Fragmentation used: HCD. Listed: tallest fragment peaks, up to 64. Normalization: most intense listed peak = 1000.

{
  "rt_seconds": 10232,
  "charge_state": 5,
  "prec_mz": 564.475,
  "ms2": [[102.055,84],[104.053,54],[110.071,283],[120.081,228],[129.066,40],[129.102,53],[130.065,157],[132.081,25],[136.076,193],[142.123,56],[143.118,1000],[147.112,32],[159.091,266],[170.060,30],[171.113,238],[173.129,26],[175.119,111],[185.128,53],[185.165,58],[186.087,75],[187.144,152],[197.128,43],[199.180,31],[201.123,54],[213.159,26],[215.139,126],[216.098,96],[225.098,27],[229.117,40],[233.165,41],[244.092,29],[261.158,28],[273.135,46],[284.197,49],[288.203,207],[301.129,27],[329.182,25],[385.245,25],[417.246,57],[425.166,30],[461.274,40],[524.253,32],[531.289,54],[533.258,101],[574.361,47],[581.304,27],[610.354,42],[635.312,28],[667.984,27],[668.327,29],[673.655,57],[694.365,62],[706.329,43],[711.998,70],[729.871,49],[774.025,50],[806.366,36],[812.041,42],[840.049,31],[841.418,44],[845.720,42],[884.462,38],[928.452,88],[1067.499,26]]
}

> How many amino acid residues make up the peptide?
The peptide is 22 residues long.

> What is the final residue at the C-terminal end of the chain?
Arginine [R].

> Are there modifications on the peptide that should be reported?
No modifications to list.

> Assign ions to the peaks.
175.119 = y1 +R, 288.203 = y2 +L, 417.246 = y3 +E, 531.289 = y4 +N, 841.418 = y6 +FY, 635.312 = y14 3+, 673.655 = y15 3+ +D, 1067.499 = y16 2+ +D, 711.998 = y16 3+, 774.025 = y17 3+ +W, 812.041 = y18 3+ +N, 845.720 = y19 3+ +T, 171.113 = b2 +GI, 284.197 = b3 +I, 385.245 = b4 +T, 143.118 = a2, 187.144 = internal IT-CO, 197.128 = internal IT-H2O, 215.139 = internal IT, 216.098 = internal TN, 244.092 = internal NE, 273.135 = internal NW-CO, 301.129 = internal NW, 329.182 = internal ITN, 102.055 = immonium E, 104.053 = immonium M, 110.071 = immonium H, 120.081 = immonium F, 136.076 = immonium Y, 159.091 = immonium W

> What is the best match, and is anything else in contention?
GIITNWDDMEKIWHHTFYNELR (prob. 99%)

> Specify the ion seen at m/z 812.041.
The peak at m/z 812.041 is assigned to y18 3+, which represents the last 18 residues (NWDDMEKIWHHTFYNELR), charge 3+.